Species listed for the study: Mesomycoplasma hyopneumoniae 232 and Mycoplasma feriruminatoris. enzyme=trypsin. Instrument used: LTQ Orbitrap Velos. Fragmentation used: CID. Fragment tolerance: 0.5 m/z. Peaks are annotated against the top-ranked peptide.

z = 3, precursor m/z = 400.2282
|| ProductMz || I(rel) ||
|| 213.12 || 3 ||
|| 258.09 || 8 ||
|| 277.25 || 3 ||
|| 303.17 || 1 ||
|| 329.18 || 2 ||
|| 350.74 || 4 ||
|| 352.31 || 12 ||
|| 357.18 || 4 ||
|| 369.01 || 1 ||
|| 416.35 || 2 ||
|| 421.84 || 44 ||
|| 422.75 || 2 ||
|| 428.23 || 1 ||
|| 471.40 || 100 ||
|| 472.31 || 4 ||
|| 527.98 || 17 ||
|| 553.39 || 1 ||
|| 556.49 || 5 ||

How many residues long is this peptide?
It contains 12 residues.

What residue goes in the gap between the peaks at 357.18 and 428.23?
The peaks are 71.05 apart, matching alanine (A) with residue mass 71.04.

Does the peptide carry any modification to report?
Nope.

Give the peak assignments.
303.17 y3 +AGR; 416.35 y4 +L; 277.25 y5++ +H; 350.74 y6++ +F; 421.84 y8++ +AA; 471.40 y9++ +V; 527.98 y10++ +I; 352.31 y10+++; 556.49 y11++ +G; 258.09 b3 +SGI; 357.18 b4 +V; 428.23 b5 +A

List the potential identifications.
#1 SGIVAAFHLAGR: confident

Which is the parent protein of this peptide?
NADH oxidase (NOxase) (nox, Q601A3, Mesomycoplasma hyopneumoniae), residues 308 to 319.